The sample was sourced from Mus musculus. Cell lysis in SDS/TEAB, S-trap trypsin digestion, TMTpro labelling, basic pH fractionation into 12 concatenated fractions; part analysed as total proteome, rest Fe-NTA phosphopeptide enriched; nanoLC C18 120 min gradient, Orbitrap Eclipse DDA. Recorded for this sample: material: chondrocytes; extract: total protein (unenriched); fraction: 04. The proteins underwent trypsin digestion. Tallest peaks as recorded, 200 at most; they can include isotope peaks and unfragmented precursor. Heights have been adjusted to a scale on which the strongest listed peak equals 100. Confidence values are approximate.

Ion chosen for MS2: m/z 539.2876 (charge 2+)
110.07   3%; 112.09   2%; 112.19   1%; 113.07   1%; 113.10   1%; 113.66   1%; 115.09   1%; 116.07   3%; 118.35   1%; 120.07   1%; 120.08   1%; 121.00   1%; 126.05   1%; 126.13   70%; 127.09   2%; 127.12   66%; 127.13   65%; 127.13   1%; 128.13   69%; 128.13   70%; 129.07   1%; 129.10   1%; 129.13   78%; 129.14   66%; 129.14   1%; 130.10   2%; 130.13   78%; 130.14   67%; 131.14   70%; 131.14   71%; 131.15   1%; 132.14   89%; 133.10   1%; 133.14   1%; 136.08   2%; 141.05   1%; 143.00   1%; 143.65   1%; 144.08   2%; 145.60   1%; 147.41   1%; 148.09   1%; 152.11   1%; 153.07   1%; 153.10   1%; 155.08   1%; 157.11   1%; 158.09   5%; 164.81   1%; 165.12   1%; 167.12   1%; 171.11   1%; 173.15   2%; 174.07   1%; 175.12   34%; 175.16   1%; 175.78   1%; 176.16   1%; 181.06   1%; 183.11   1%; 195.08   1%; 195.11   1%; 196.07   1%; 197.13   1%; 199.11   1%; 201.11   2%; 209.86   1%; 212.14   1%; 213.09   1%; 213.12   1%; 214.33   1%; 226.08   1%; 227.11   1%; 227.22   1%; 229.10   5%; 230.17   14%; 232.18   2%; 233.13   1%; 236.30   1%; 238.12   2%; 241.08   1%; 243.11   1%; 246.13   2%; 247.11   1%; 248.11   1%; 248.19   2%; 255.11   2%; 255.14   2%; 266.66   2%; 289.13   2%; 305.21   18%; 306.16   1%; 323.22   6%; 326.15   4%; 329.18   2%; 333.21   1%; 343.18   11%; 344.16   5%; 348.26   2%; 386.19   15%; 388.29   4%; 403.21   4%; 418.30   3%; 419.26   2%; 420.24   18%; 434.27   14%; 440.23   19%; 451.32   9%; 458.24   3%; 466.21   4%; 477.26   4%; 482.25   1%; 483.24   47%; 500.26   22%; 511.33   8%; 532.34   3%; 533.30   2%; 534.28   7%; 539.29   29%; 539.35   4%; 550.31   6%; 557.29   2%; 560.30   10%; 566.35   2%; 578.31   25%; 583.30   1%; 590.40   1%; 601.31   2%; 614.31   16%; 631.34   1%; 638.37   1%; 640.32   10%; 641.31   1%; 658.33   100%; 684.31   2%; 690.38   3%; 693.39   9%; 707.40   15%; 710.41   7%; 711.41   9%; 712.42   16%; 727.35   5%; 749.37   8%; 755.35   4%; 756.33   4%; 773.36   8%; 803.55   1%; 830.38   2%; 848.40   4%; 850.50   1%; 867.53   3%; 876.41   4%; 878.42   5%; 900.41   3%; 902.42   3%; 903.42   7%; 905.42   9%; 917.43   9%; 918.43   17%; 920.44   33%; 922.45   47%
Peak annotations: 175.12 y1, 306.16 y2, 403.21 y3, 500.26 y4, 601.31 y5, 658.33 y6, 420.24 b1, 477.26 b2, 578.31 b3, 157.11 y1-H2O, 158.09 y1-NH3, 289.13 y2-NH3, 386.19 y3-NH3, 482.25 y4-H2O, 483.24 y4-NH3, 583.30 y5-H2O, 640.32 y6-H2O, 641.31 y6-NH3, 560.30 b3-H2O, 550.31 a3, 539.29 p^2, 167.12 int PP-CO, 171.11 int TP-CO, 195.11 int PP, 199.11 int TP, 201.11 int PM-CO, 229.10 int PM, 326.15 int PPM, 112.09 immonium R-NH3, 305.21 intact tag, 126.13 reporter, 127.12 reporter, 127.13 reporter, 127.13 reporter, 128.13 reporter, 128.13 reporter, 129.13 reporter, 129.14 reporter, 129.14 reporter, 130.13 reporter, 130.14 reporter, 131.14 reporter, 131.14 reporter, 131.15 reporter, 132.14 reporter, 133.14 reporter
Putative peptide: [+304.2071]-N[+0.9840]GTPPMR (almost certain)
Molecular formula: C39[13C]7H77N11[15N]2O14S; Theoretical neutral mass: 1076.5609 Da; Error: -0.3 ppm; Matched intensity: 73%; Protein match: Splicing factor 3B subunit 1 (Sf3b1, Q99NB9); Location: 506-512; Measured neutral mass: 1076.561 Da; Residues whose order the peaks leave open: none